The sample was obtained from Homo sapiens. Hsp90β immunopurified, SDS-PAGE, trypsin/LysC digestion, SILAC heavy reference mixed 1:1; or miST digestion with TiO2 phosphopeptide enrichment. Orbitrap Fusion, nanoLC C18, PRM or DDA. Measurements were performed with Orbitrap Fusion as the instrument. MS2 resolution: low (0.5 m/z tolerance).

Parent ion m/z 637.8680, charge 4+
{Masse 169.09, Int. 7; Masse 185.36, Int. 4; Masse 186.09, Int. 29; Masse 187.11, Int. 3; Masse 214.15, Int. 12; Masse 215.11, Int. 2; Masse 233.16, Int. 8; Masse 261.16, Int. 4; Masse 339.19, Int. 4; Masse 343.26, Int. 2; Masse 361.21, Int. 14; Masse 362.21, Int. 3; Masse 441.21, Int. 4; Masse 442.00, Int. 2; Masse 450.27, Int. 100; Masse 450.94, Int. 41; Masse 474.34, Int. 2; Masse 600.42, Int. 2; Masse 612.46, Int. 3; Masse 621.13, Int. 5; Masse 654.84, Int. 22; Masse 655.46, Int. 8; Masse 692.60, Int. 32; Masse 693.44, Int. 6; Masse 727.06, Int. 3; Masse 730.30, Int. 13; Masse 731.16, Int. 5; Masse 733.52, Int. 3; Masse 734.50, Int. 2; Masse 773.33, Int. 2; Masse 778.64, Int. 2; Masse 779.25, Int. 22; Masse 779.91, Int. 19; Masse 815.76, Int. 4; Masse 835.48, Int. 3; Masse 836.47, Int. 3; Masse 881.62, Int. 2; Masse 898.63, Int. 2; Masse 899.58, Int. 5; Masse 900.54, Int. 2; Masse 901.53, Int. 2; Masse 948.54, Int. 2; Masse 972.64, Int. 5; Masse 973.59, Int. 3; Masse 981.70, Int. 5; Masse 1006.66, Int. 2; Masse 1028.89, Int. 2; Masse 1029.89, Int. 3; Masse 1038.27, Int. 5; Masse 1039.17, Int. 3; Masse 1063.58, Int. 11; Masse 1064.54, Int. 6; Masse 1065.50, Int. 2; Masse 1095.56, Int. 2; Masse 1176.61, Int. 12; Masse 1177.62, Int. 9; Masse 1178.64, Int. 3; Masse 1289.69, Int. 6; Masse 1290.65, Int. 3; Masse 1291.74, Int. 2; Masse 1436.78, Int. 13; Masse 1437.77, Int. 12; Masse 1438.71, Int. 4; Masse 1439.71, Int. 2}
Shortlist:
1. NVFIIGATNR[Label:13C(6)15N(4)]PDIIDPAILR[Label:13C(6)15N(4)]PGR[Label:13C(6)15N(4)] 0.99
Molecular formula: C95[13C]18H188N22[15N]12O31
Monoisotopic mass: 2547.4428 Da
Precursor error: +0.0 ppm
Matched intensity: 58%
Bonds covered: 8 of 22
Observed mass: 2547.443 Da
Order taken from the database: N1-V2, G6-R10, P11-D12, I13-D15, P16-R20, P21-R23
Fragment ions: a2 186.09 | b2 214.15 | y3 339.19 | b3 361.21 | b3 isotope 362.21 | y8^2 450.27 | b4 474.34 | y11^2 621.13 | b12^2 or y18^3 654.84 | y19^3 692.60 | y13^2 727.06 | y20^3 730.30 | y21^3 779.25 | y8-H2O 881.62 | y8 899.58 | y8 isotope 900.54 | y18-H2O^2 972.64 | y18^2 981.70 | y19^2 1038.27 | b11-NH3 1176.61 | b11-NH3 isotope 1177.62